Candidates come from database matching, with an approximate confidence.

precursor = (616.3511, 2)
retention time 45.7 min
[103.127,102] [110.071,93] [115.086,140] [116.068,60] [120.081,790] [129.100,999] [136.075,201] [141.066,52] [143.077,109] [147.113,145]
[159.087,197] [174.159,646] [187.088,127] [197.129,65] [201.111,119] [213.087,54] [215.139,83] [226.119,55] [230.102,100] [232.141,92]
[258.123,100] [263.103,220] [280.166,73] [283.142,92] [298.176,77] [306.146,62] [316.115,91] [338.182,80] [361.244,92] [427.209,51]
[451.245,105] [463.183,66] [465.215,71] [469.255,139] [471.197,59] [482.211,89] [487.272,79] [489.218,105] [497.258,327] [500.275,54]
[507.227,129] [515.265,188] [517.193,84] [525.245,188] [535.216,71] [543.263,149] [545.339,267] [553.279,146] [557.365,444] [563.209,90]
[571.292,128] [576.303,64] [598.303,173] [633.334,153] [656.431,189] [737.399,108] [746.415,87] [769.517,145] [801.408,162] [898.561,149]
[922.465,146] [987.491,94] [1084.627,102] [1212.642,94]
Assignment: FN[Deamidated]AEIVPVTIK, 99%
Chemical formula: C58H94N12O17
Precursor error: +1.3 ppm
Share of listed intensity explained: 27%
Bonds covered: 8 of 10
Stretches of unproven order: P7-V8, T9-I10
Matched peaks:
ion	m/z
imm. F	120.081
y1	147.113
b2	263.103
internal-PVT-H2O	280.166
internal-PVT	298.176
a3	306.146
internal-N[Deamidated]AE	316.115
y3	361.244
b4	463.183
y5	557.365
y6	656.431
y7	769.517
y8	898.561
y10	1084.627

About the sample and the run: Proteolysis was carried out with trypsin.